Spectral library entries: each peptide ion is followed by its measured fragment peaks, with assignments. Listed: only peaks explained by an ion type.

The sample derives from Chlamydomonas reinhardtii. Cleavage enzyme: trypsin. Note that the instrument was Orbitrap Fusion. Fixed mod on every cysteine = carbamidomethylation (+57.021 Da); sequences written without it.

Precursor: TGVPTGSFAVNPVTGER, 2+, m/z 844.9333
m/z 120.081 (I 0.023) (immonium F)
m/z 159.076 (I 0.143) (b(2))
m/z 171.113 (I 0.245) (internal AV)
m/z 175.119 (I 0.134) (y(1))
m/z 181.097 (I 0.085) (internal PT-H2O)
m/z 199.107 (I 0.266) (internal PT)
m/z 238.118 (I 0.180) (internal PTG-H2O)
m/z 256.129 (I 0.120) (internal PTG)
m/z 258.144 (I 0.091) (b(3))
m/z 343.161 (I 0.204) (internal PTGS)
m/z 361.181 (I 0.108) (y(3))
m/z 363.166 (I 0.061) (internal GSFA)
m/z 444.221 (I 0.064) (y(4)-H2O)
m/z 462.231 (I 0.248) (y(4))
m/z 490.227 (I 0.088) (internal PTGSF)
m/z 513.264 (I 0.022) (b(6))
m/z 561.263 (I 0.222) (internal PTGSFA)
m/z 641.324 (I 0.021) (y(6)-NH3)
m/z 658.351 (I 0.821) (y(6))
m/z 707.357 (I 0.126) (y(14)-H2O^2+)
m/z 716.364 (I 0.550) (y(14)^2+)
m/z 729.357 (I 0.024) (b(8)-H2O)
m/z 755.369 (I 0.029) (y(7)-NH3)
m/z 772.393 (I 1.000) (y(7))
m/z 871.461 (I 0.645) (y(8))
m/z 942.497 (I 0.647) (y(9))
m/z 1089.568 (I 0.548) (y(10))
m/z 1176.601 (I 0.296) (y(11))
m/z 1215.612 (I 0.024) (y(12)-H2O)
m/z 1233.622 (I 0.674) (y(12))
m/z 1316.646 (I 0.021) (y(13)-H2O)
m/z 1334.665 (I 0.403) (y(13))
m/z 1413.717 (I 0.029) (y(14)-H2O)
m/z 1414.686 (I 0.023) (y(14)-NH3)
m/z 1431.723 (I 0.731) (y(14))
Confidence: 0.99

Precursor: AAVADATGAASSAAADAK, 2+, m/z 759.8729
m/z 143.081 (I 0.276) (b(2))
m/z 242.150 (I 0.664) (b(3))
m/z 258.109 (I 0.094) (internal ADA)
m/z 286.139 (I 0.101) (internal VAD)
m/z 329.145 (I 0.298) (internal AAAD)
m/z 333.177 (I 0.078) (y(3))
m/z 357.175 (I 0.078) (internal AVAD)
m/z 404.214 (I 0.093) (y(4))
m/z 410.204 (I 0.103) (b(5)-H2O)
m/z 428.212 (I 0.141) (b(5))
m/z 475.247 (I 0.118) (y(5))
m/z 546.288 (I 0.080) (y(6))
m/z 633.320 (I 0.088) (y(7))
m/z 720.348 (I 0.300) (y(8))
m/z 791.385 (I 0.459) (y(9))
m/z 862.422 (I 0.266) (y(10))
m/z 919.445 (I 1.000) (y(11))
m/z 1020.491 (I 0.699) (y(12))
m/z 1091.518 (I 0.272) (y(13))
m/z 1206.569 (I 0.429) (y(14))
m/z 1277.580 (I 0.203) (y(15))
Confidence: 0.99